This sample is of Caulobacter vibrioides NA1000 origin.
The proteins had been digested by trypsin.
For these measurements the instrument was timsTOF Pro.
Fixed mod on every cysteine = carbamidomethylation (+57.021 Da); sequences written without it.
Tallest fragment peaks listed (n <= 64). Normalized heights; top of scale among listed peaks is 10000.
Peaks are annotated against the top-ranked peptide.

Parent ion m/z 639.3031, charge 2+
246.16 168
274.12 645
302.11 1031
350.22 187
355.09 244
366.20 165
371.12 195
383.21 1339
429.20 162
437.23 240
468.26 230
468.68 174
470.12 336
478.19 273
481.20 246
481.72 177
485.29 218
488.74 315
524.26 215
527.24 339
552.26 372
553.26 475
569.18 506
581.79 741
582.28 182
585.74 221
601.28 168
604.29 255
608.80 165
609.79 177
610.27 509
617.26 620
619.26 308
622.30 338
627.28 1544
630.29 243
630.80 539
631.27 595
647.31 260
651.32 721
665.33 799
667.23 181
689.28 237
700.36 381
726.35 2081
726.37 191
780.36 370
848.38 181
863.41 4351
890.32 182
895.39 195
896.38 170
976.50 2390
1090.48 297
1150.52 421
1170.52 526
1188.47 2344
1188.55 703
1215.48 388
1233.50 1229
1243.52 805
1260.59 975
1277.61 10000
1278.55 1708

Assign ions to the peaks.
  246.16 y(2) +AR
  383.21 y(3) +H
  627.28 y(5) +ED
  726.35 y(6) +V
  863.41 y(7) +H
  976.50 y(8) +L
  581.79 y(9) 2+ +W
  302.11 b(2) +DW
  552.26 b(4) +LH
  651.32 b(5) +V
  780.36 b(6) +E
  895.39 b(7) +D
  610.27 y(5)-NH3
  274.12 a(2)
  524.26 a(4)
  630.29 precursor-H2O 2+
  1277.61 precursor
  350.22 LHV internal
  437.23 WLH internal
  481.20 HVED internal

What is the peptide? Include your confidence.
DWLHVEDHAR
Conf.: confident, 99%

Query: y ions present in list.
y2, y3, y5, y6, y7, y8 and y9.